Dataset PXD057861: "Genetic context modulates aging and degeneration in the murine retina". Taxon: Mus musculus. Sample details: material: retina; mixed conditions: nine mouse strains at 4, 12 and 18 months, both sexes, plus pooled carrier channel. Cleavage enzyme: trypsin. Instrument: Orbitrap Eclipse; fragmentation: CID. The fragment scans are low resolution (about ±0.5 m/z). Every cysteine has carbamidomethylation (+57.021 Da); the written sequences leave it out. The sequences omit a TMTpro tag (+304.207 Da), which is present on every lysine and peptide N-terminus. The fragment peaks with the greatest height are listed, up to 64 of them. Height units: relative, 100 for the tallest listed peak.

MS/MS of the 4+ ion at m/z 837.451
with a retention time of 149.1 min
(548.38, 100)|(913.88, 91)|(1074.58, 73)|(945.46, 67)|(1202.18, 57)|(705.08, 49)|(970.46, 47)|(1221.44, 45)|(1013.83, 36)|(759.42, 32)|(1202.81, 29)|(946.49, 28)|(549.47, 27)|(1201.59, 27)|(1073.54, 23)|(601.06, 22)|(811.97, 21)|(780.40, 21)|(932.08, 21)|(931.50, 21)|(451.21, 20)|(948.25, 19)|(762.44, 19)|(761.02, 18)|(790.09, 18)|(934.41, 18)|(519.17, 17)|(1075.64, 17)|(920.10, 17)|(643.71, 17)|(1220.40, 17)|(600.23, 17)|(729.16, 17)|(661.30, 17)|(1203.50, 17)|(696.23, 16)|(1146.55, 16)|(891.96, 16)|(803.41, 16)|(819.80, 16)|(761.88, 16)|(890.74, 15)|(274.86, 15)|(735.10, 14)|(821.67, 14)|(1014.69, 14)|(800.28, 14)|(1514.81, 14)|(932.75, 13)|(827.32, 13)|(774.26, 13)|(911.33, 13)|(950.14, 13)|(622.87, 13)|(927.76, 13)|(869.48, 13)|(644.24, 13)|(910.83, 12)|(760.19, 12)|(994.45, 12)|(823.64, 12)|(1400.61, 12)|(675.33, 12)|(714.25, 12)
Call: SAPAQWPGVSSLINLLSSAQDEDQPK - 90%
Calculated mass: 3345.7702 Da; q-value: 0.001; Protein match: DmX-like protein 2 (Dmxl2, Q8BPN8); Residues: 2309-2334; Observed mass: 3345.775 Da; Order not fixed by the main ion series: S1-Q5, P7-L12, N14-L15, S18-Q24
Annotation: 274.86 -> y2(2+), 451.21 -> y1, 548.38 -> y2, 549.47 -> y2 13C, 661.30 -> y9(2+), 705.08 -> y10(2+), 759.42 -> b5, 800.28 -> b13(2+), 913.88 -> b15(2+), 931.50 -> y14(2+), 945.46 -> b6, 946.49 -> b6 13C, 970.46 -> b16(2+), 1013.83 -> b17(2+), 1146.55 -> y7-NH3, 1201.59 -> y20(2+), 1400.61 -> b24(2+)